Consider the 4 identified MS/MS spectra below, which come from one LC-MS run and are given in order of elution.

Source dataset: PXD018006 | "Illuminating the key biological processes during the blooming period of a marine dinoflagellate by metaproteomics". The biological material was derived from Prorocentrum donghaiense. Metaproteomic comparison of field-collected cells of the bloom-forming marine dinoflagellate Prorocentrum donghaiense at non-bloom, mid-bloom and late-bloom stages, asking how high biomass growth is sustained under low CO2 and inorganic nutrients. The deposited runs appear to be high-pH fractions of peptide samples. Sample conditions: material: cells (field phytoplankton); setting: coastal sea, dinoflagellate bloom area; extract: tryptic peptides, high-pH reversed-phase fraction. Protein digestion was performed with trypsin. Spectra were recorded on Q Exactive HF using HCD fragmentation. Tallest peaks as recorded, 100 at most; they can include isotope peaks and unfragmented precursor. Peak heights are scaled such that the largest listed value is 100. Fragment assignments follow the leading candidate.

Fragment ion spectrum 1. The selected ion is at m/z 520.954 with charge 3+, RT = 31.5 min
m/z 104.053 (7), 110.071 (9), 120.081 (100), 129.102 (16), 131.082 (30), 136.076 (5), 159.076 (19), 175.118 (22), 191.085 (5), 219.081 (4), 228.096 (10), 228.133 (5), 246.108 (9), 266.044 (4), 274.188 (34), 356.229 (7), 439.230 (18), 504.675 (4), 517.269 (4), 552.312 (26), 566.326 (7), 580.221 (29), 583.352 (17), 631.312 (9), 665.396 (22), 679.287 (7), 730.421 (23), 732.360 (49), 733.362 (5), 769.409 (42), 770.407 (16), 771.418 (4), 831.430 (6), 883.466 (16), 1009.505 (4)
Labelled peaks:
- y(1)+ +R, 175.118
- y(2)+ +V, 274.188
- y(4)+ +QD, 517.269
- y(5)+ +N, 631.312
- y(6)+ +T, 732.360
- y(7)+ +V, 831.430
- b(4)+, 356.229
- b(6)+ +IN, 583.352
- b(7)+ +F, 730.421
- b(6)-NH3+, 566.326
- int IN, 228.133
- immonium F, 120.081
- y(6)+ M+1, 733.362
Candidate: KGVAINFVTNQDVR, probability 0.99

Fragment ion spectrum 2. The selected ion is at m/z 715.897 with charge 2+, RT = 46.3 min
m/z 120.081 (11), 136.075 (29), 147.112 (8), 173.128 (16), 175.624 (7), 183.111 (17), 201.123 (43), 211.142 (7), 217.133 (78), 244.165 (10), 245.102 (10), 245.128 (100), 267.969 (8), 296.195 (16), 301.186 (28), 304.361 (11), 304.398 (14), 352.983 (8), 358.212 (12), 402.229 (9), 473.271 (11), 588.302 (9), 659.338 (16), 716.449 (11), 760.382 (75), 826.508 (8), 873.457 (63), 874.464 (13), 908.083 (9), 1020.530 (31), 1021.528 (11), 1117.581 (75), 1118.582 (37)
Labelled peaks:
- y(1)+ +K, 147.112
- y(2)+ +P, 244.165
- y(3)+ +G, 301.186
- y(4)+ +T, 402.229
- y(5)+ +A, 473.271
- y(6)+ +D, 588.302
- y(7)+ +A, 659.338
- y(8)+ +T, 760.382
- y(9)+ +I, 873.457
- y(10)+ +F, 1020.530
- y(11)+ +P, 1117.581
- b(2)+ +IS, 201.123
- b(2)-H2O+, 183.111
- b(3)-H2O+, 296.195
- a(2)+, 173.128
- int LP, 211.142
- int PF-CO, 217.133
- int PF, 245.128
- int LPF, 358.212
- immonium F, 120.081
- y(9)+ M+1, 874.464
- y(10)+ M+1, 1021.528
- y(11)+ M+1, 1118.582
Candidate: ISLPFITADATGPK, probability 0.99

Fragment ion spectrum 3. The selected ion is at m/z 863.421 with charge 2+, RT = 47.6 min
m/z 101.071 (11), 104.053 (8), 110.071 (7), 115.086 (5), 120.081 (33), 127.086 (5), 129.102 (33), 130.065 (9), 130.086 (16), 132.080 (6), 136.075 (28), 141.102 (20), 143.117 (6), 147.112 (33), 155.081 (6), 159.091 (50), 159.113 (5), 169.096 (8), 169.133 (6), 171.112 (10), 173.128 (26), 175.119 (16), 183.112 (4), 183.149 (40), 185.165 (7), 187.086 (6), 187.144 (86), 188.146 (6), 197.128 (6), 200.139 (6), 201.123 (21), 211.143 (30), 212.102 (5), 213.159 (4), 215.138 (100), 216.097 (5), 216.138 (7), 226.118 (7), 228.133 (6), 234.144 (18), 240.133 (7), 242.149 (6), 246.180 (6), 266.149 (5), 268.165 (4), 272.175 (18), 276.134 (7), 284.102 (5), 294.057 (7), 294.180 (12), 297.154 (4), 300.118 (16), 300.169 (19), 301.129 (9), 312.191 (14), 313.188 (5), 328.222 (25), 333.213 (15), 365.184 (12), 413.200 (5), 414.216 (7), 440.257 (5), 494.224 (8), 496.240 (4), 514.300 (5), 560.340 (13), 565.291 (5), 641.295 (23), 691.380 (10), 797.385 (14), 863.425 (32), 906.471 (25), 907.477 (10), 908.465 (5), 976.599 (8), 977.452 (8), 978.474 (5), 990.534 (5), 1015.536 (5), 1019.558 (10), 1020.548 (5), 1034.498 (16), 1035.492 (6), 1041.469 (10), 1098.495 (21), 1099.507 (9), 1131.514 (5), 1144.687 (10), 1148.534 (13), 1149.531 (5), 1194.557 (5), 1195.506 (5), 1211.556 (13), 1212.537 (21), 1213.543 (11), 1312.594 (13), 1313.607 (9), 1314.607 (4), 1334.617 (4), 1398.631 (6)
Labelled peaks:
- y(1)+ +K, 147.112
- y(2)+ +S, 234.144
- y(3)+ +M, 365.184
- y(4)+ +E, 494.224
- y(5)+ +F, 641.295
- y(7)+ +GV, 797.385
- y(9)+ +PM[Oxidation], 1041.469
- y(10)+ +G, 1098.495
- y(11)+ +N, 1212.537
- b(2)+ +TI, 215.138
- b(3)+ +L, 328.222
- b(4)+ +W, 514.300
- y(1)-H2O+, 129.102
- y(1)-NH3+, 130.086
- y(10)-CH4SO+, 1034.498
- y(11)-CH4SO+, 1148.534
- y(11)-NH3+, 1195.506
- y(12)-CH4SO+, 1334.617
- b(2)-H2O+, 197.128
- a(2)+, 187.144
- int GP-CO, 127.086
- int GP, 155.081
- int LW-CO, 272.175
- int LW, 300.169
- int WN, 301.129
- int LWN, 414.216
- immonium M, 104.053
- immonium F, 120.081
- immonium W, 159.091
- a(2)+ M+1, 188.146
- y(10)+ M+1, 1099.507
- y(11)-CH4SO+ M+1, 1149.531
- y(11)+ M+1, 1213.543
Candidate: TILWNGPM[Oxidation]GVFEMSK, probability 0.99

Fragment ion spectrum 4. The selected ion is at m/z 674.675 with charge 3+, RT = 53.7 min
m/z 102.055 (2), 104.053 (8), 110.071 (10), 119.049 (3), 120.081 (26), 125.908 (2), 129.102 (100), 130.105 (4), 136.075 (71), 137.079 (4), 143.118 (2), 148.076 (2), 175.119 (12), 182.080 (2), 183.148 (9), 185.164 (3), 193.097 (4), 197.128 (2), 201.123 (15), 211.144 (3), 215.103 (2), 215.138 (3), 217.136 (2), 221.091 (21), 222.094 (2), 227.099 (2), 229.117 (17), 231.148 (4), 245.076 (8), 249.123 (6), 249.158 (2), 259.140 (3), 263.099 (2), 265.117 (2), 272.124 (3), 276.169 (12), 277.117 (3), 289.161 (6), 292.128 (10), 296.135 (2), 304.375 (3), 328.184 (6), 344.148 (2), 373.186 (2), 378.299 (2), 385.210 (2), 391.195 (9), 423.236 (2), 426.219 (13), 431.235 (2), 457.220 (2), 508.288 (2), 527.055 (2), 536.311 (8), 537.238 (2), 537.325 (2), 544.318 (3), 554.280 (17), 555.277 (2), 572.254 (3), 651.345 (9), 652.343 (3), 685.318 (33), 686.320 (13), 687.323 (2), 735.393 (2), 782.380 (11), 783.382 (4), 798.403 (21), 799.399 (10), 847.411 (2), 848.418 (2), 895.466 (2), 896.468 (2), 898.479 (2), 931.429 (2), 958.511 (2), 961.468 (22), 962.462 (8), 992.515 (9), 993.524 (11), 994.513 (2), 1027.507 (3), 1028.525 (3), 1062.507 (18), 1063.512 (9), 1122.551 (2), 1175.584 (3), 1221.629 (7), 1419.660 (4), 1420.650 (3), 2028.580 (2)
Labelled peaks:
- y(1)+ +R, 175.119
- y(2)+ +N, 289.161
- y(3)+ +H, 426.219
- y(4)+ +Q, 554.280
- y(5)+ +M, 685.318
- y(6)+ +I, 798.403
- y(7)+ +Y, 961.468
- y(8)+ +T, 1062.507
- y(9)+ +L, 1175.584
- y(11)+ +DE, 1419.660
- b(2)+ +FK, 276.169
- b(3)+ +D, 391.195
- b(7)+, 847.411
- b(2)-NH3+, 259.140
- b(3)-H2O+, 373.186
- int LT-H2O, 197.128
- int DL-CO, 201.123
- int VD, 215.103
- int LT, 215.138
- int DL, 229.117
- int DE, 245.076
- int TY, 265.117
- int DLV, 328.184
- immonium E, 102.055
- immonium M, 104.053
- immonium H, 110.071
- immonium F, 120.081
- immonium Y, 136.075
- immonium Y M+1, 137.079
- y(5)+ M+1, 686.320
- y(5)+ M+2, 687.323
- y(6)+ M+1, 799.399
- b(7)+ M+1, 848.418
- y(8)+ M+1, 1063.512
Candidate: FKDLVDELTYIMQHNR, probability 0.99